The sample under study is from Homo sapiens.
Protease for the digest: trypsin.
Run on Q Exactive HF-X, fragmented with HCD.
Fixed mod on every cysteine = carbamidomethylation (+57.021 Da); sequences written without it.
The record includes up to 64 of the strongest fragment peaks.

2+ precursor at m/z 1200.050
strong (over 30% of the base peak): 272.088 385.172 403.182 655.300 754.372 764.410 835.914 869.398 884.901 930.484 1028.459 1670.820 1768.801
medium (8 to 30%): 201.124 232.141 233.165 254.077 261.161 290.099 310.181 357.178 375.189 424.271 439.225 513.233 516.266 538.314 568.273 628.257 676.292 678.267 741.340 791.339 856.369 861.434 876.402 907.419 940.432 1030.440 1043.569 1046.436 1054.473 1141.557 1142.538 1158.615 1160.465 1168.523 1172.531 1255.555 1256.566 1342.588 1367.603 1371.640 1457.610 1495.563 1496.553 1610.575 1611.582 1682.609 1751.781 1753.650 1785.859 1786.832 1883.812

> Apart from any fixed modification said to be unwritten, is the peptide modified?
Yes; phosphorylation on S15 and a SILAC label on K22.

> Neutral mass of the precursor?
In daltons, 2398.085, from (m/z − 1.00728) × 2.

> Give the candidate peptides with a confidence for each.
DSSIIDPGTEQDLPS[Phospho]PENSSVK[Label:2H(4)], probability 99%

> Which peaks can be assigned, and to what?
| m/z | ion |
|---|---|
| 201.124 | int(SI) |
| 272.088 | b3-H2O |
| 290.099 | b3 |
| 357.178 | int(QDL) |
| 375.189 | a4 |
| 385.172 | b4-H2O |
| 403.182 | b4 |
| 424.271 | y4 |
| 513.233 | int(PGTEQ) |
| 516.266 | b5 |
| 538.314 | y5 |
| 628.257 | int(PGTEQD) |
| 764.410 | y7 |
| 835.914 | y16-H3PO4^2+ |
| 884.901 | y16^2+ |
| 930.484 | y9-H3PO4 |
| 1028.459 | y9 |
| 1043.569 | y10-H3PO4 |
| 1141.557 | y10 |
| 1142.538 | y21^2+ |
| 1256.566 | y11 |
| 1367.603 | y12-NH3 |
| 1371.640 | b13 |
| 1670.820 | y16-H3PO4 |
| 1751.781 | y16-NH3 |
| 1768.801 | y16 |
| 1785.859 | y17-H3PO4 |
| 1883.812 | y17 |

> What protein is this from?
Ubiquitin carboxyl-terminal hydrolase 34 (USP34, Q70CQ2), residues 3392 to 3413.

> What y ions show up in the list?
y4, y5, y7, y9, y10, y11, y16, y17 and y21.